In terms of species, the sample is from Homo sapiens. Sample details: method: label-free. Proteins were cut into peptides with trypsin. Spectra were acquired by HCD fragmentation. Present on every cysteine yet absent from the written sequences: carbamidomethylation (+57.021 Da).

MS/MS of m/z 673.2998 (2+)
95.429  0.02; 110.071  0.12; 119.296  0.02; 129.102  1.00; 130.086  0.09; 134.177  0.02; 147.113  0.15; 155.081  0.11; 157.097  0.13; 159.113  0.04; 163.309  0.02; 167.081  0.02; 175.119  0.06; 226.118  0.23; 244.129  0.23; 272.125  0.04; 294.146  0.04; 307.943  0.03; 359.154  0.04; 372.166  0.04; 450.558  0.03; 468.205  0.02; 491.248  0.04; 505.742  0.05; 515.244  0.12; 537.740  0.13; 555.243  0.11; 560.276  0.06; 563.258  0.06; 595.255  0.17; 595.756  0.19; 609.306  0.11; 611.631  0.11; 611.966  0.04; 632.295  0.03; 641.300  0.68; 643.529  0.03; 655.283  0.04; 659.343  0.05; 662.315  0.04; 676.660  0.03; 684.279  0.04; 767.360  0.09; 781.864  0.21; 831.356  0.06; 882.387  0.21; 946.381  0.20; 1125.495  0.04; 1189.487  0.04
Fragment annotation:
147.11,y1 +K
294.15,y2 +M(ox)
468.21,y4 +SS
555.24,y5 +S
684.28,y6 +E
831.36,y7 +F
946.38,y8 +D
537.74,y9^2+ +K
1189.49,y10 +D
595.26,y10^2+
157.10,b2 +GV
272.13,b3 +D
515.24,b5 +KD
662.32,b6 +F
130.09,y1-NH3
491.25,y5-CH4SO
767.36,y7-CH4SO
882.39,y8-CH4SO
505.74,y9-CH4SO^2+
563.26,y10-CH4SO^2+
129.10,a2
244.13,a3
641.30,parent-CH4SO^2+
359.15,int(DKD)
595.76,y10^2+ iso1
Best candidate: GVDKDFESSSM(ox)K, probability 99%
PTMs: oxidation on M11
Elemental formula: C55H88N14O23S
Precursor mass error: -1.3 ppm
Share of listed intensity explained: 72%
Bond coverage: 9 of 11
Species: Homo sapiens
Measured neutral mass: 1344.585 Da
Order taken from the database: G1-V2